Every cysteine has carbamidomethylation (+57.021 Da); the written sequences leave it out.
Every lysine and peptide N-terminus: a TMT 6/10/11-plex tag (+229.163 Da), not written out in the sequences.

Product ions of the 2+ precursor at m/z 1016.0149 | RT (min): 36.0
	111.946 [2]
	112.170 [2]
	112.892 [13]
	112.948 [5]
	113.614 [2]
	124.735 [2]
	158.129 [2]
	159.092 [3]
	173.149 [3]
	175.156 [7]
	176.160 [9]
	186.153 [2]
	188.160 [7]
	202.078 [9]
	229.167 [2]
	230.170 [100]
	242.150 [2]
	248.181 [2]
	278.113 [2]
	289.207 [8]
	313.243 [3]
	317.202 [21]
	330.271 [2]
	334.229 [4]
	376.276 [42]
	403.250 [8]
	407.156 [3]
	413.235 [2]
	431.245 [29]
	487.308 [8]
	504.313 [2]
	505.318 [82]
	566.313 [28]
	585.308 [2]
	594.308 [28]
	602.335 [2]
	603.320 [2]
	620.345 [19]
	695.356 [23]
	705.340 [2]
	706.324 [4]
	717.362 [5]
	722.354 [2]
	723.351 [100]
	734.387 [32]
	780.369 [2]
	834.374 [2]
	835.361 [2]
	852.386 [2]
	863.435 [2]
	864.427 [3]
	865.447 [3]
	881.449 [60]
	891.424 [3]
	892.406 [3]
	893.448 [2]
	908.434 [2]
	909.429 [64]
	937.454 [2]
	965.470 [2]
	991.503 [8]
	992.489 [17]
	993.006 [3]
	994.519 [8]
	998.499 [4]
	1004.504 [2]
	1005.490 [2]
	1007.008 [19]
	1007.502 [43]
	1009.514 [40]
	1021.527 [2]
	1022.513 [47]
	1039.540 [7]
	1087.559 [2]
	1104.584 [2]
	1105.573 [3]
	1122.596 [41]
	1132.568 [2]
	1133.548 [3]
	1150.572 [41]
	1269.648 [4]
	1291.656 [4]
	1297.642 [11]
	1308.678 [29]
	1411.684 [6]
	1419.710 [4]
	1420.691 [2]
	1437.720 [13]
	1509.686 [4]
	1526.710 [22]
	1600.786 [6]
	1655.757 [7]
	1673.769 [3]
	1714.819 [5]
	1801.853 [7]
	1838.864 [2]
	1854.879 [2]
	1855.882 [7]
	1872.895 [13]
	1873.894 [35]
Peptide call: SNYEWLQFNDEK - very high, 99%
PTMs: only the fixed ones; Theoretical neutral mass: 2030.0151 Da; Error: +0.1 ppm; Matched intensity: 85%; Cleavages seen: 11 of 11; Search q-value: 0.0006; From protein: Small ribosomal subunit protein uS4 (rpsD, A0A411DNE1); Neutral mass: 2030.015 Da; Residues whose order the peaks leave open: none
Ion assignments: 159.092 Imm-W, 230.170 whole tag, 242.150 internal LQ, 278.113 internal NY, 289.207 a1, 317.202 b1, 376.276 y1, 403.250 a2, 407.156 internal NYE, 413.235 b2-H2O, 431.245 b2, 487.308 y2-H2O, 505.318 y2, 566.313 a3, 594.308 b3, 602.335 y3-H2O, 603.320 y3-NH3, 620.345 y3, 695.356 a4, 705.340 b4-H2O, 706.324 b4-NH3, 717.362 y4-NH3, 723.351 b4, 734.387 y4, 864.427 y5-NH3, 881.449 y5, 891.424 b5-H2O, 892.406 b5-NH3, 909.429 b5, 991.503 y6-H2O, 992.489 y6-NH3, 994.519 a6, 1004.504 b6-H2O, 1005.490 b6-NH3, 1007.008 prec-H2O²⁺, 1007.502 prec-NH3²⁺, 1009.514 y6, 1022.513 b6, 1104.584 y7-H2O, 1105.573 y7-NH3, 1122.596 y7, 1132.568 b7-H2O, 1133.548 b7-NH3, 1150.572 b7, 1269.648 a8, 1291.656 y8-NH3, 1297.642 b8, 1308.678 y8, 1411.684 b9, 1419.710 y9-H2O, 1420.691 y9-NH3, 1437.720 y9, 1509.686 b10-NH3, 1526.710 b10, 1600.786 y10, 1655.757 b11, 1714.819 y11

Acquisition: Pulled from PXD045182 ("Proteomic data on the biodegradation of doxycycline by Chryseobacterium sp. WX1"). The material is from Chryseobacterium sp. P567. Recorded for this sample: strain: WX1; material: cells; time: 24 h; medium: doxycycline degradation medium. The proteins underwent trypsin digestion. Measured on Orbitrap Exploris 480 (HCD).